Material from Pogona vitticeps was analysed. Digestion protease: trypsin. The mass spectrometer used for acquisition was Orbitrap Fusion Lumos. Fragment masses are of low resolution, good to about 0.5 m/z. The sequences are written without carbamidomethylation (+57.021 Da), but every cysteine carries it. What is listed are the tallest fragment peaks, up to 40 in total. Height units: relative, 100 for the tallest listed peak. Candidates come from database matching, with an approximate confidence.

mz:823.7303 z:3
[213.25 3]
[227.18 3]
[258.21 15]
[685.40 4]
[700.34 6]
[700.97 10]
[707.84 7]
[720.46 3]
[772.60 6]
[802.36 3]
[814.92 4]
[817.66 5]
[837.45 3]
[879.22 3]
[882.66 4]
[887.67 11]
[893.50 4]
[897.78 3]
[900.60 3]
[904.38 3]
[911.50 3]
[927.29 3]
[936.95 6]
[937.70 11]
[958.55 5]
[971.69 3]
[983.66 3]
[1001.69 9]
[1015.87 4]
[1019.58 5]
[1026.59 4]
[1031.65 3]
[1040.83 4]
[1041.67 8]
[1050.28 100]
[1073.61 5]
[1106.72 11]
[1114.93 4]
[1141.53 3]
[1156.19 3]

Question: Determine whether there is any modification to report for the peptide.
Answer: Modifications to report: none.

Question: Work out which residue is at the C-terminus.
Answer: Residue: arginine (R).

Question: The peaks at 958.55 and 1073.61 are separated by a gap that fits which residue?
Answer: The match is aspartate (D): gap 115.06, residue mass 115.03.

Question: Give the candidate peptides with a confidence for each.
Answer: SAVIPEVTEEPEDDSEGEPKRR - 0.99

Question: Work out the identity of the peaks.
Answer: b3 at 258.21; y5 at 685.40; y12^2 at 707.84; y13^2 at 772.60; y15^2 at 887.67; y16^2 at 936.95; y8 at 958.55; y17^2 at 1001.69; y18^2 at 1050.28; y9 at 1073.61; y19^2 at 1106.72; y20^2 at 1156.19

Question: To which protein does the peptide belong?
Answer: Ankyrin-2 isoform X1 (ANK2, A0ABM5GJJ7), residues 2522 to 2543.

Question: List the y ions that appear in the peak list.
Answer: y5, y8, y9, y12, y13, y15, y16, y17, y18, y19 and y20.